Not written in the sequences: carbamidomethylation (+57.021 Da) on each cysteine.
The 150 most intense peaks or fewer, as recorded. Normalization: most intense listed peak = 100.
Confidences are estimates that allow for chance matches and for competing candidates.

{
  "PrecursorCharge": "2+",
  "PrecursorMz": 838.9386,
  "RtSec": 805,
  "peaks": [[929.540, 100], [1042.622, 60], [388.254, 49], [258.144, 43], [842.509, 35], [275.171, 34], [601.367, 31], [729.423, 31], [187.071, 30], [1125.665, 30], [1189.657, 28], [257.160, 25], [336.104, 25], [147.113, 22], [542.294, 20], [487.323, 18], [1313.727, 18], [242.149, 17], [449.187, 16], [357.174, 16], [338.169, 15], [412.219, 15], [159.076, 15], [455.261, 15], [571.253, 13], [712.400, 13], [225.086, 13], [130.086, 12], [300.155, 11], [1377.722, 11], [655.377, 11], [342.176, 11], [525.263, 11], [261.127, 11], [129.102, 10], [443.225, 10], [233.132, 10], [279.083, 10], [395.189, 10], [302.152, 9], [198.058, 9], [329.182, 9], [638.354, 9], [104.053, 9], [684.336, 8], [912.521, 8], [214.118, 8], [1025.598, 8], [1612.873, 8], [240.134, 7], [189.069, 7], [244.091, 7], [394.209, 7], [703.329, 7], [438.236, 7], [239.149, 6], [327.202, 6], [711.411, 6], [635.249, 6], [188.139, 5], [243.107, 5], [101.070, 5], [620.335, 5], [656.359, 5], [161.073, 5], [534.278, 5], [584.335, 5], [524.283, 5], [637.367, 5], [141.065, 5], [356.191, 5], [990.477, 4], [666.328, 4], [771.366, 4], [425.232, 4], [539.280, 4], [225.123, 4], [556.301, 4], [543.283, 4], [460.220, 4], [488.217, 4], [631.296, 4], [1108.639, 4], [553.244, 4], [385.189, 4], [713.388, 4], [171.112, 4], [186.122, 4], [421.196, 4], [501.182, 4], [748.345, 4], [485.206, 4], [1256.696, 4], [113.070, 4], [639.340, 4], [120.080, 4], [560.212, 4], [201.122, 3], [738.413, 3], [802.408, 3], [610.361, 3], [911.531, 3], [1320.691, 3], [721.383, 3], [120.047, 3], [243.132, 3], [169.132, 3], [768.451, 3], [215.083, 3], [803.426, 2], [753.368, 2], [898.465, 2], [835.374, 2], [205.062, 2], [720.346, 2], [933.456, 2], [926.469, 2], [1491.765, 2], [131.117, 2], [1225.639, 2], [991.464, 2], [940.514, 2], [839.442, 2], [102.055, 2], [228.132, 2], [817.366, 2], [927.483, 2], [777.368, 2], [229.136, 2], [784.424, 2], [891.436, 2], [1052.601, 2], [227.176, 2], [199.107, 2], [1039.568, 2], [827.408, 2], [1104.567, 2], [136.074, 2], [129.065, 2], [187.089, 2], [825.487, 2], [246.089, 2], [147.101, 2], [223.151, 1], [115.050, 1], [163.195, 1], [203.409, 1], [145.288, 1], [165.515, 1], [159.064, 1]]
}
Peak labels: 147.11 y1 | 275.17 y2 | 388.25 y3 | 487.32 y4 | 601.37 y5 | 729.42 y6 | 842.51 y7 | 929.54 y8 | 1042.62 y9 | 1189.66 y10 | 1320.69 y11 | 1377.72 y12 | 187.07 b2 | 300.16 b3 | 357.17 b4 | 488.22 b5 | 635.25 b6 | 835.37 b8 | 129.10 y1-18 | 130.09 y1-17 | 257.16 y2-18 | 258.14 y2-17 | 584.34 y5-17 | 712.40 y6-17 | 825.49 y7-17 | 911.53 y8-18 | 912.52 y8-17 | 1025.60 y9-17 | 1125.67 y10-64 | 1256.70 y11-64 | 1313.73 y12-64 | 571.25 b6-64 | 684.34 b7-64 | 771.37 b8-64 | 159.08 a2 | 329.18 a4 | 460.22 a5 | 161.07 internal GM-28 | 171.11 internal LG | 186.12 internal NV-28 | 189.07 internal GM | 201.12 internal LS | 214.12 internal NV | 225.12 internal EL-18 | 233.13 internal M[Oxidation]L-28 | 242.15 internal LQ | 243.11 internal QN | 243.13 internal EL | 261.13 internal M[Oxidation]L | 279.08 internal MM[Oxidation] | 302.15 internal LGM | 327.20 internal NVI | 336.10 internal GMM[Oxidation] | 342.18 internal QNV | 356.19 internal LQN | 443.23 internal SLQN | 449.19 internal LGMM[Oxidation] | 455.26 internal LQNV | 101.07 immonium Q | 102.06 immonium E | 104.05 immonium M
Sequences that fit:
#1 GELGMM[Oxidation]LSLQNVIQK: 0.99
Modifications: oxidation on M6; Elemental formula: C71H125N19O23S2; Error: -0.6 ppm; Intensity explained: 71%; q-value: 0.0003; Precursor neutral mass: 1675.863 Da; Residues the ladder does not order: G1-E2

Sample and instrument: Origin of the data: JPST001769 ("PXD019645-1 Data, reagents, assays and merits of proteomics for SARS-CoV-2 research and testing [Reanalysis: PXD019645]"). Proteins were cut into peptides with trypsin. Which instrument? Orbitrap Fusion Lumos.